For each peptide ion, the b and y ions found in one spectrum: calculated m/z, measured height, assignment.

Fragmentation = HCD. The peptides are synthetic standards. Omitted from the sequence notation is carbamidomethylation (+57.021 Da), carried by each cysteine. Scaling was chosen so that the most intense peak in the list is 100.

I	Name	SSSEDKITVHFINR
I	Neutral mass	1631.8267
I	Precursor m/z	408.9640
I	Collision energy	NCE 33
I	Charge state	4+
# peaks
175.071; 22 <b2>
175.119; 20 <y1>
262.103; 1 <b3>
275.161; 2 <y4^2>
289.162; 16 <y2>
343.690; 63 <y5^2>
376.561; 2 <y9^3>
393.224; 8 <y6^2>
402.246; 46 <y3>
414.903; 5 <y10^3>
443.748; 18 <y7^2>
457.917; 2 <y11^3>
486.928; 16 <y12^3>
500.290; 16 <y8^2>
515.939; 5 <y13^3>
549.314; 100 <y4>
564.338; 9 <y9^2>
621.851; 12 <y10^2>
686.373; 49 <y11^2>
686.373; 49 <y5>
729.889; 1 <y12^2>
747.352; 1 <b7>
773.405; 4 <y13^2>
785.442; 13 <y6>
886.489; 26 <y7>
999.573; 7 <y8>

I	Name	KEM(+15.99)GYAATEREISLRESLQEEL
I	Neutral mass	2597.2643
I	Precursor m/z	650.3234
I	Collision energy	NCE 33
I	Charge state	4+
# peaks
132.102; 100 <y1>
258.145; 6 <b2>
261.145; 5 <y2>
390.187; 2 <y3>
405.180; 2 <b3>
462.202; 1 <b4>
518.246; 1 <y4>
577.269; 2 <b10^2>
584.630; 3 <b15^3>
602.314; 2 <y10^2>
625.265; 3 <b5>
627.644; 2 <b16^3>
656.655; 17 <b17^3>
694.349; 43 <b18^3>
696.302; 2 <b6>
698.332; 3 <b12^2>
723.378; 2 <y12^2>
732.038; 5 <y19^3>
737.035; 74 <b19^3>
780.050; 78 <b20^3>
781.049; 30 <y20^3>
823.064; 50 <b21^3>
824.064; 25 <y21^3>
1041.020; 7 <b18^2>
1169.571; 2 <b20^2>
1171.071; 3 <y20^2>

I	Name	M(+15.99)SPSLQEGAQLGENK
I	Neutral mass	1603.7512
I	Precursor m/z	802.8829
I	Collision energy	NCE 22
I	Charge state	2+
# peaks
147.113; 2 <y1>
235.075; 11 <b2>
261.156; 5 <y2>
332.127; 1 <b3>
390.198; 2 <y3>
419.159; 2 <b4>
447.220; 11 <y4>
532.244; 4 <b5>
560.304; 7 <y5>
593.807; 1 <y11^2>
660.302; 5 <b6>
685.849; 100 <y13^2>
688.362; 5 <y6>
729.365; 3 <y14^2>
759.400; 2 <y7>
789.345; 6 <b7>
816.421; 13 <y8>
846.366; 1 <b8>
917.403; 3 <b9>
945.464; 13 <y9>
1045.462; 4 <b10>
1073.522; 14 <y10>
1158.546; 5 <b11>
1186.606; 4 <y11>
1215.567; 1 <b12>
1273.638; 2 <y12>
1344.610; 3 <b13>
1370.691; 16 <y13>
1457.723; 1 <y14>
1458.653; 2 <b14>

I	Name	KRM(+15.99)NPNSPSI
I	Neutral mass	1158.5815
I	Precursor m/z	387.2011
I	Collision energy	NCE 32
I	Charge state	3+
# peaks
132.102; 95 <y1>
219.134; 20 <y2>
273.644; 5 <b4^2>
285.203; 4 <b2>
322.171; 12 <b5^2>
379.192; 26 <b6^2>
422.708; 100 <b7^2>
432.239; 5 <b3>
471.235; 21 <b8^2>
514.751; 13 <b9^2>
546.282; 23 <b4>
643.334; 8 <b5>
757.377; 17 <b6>
844.409; 15 <b7>

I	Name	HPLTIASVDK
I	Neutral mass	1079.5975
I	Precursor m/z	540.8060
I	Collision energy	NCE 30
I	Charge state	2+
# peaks
147.113; 36 <y1>
235.119; 69 <b2>
262.140; 32 <y2>
348.203; 7 <b3>
361.208; 7 <y3>
448.240; 10 <y4>
449.251; 4 <b4>
472.277; 100 <y9^2>
519.277; 16 <y5>
562.335; 4 <b5>
632.361; 8 <y6>
720.404; 6 <b7>
733.409; 31 <y7>
819.472; 3 <b8>
846.493; 39 <y8>
934.499; 10 <b9>
943.546; 66 <y9>

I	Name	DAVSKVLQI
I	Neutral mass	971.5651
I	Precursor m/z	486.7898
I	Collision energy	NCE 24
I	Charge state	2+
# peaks
132.102; 33 <y1>
187.071; 65 <b2>
260.160; 15 <y2>
286.140; 29 <b3>
357.213; 2 <b7^2>
373.172; 6 <b4>
373.245; 5 <y3>
393.758; 19 <y7^2>
421.243; 11 <b8^2>
429.276; 4 <y8^2>
472.313; 3 <y4>
501.267; 2 <b5>
600.408; 8 <y5>
687.440; 100 <y6>
713.419; 27 <b7>
786.508; 50 <y7>
841.478; 34 <b8>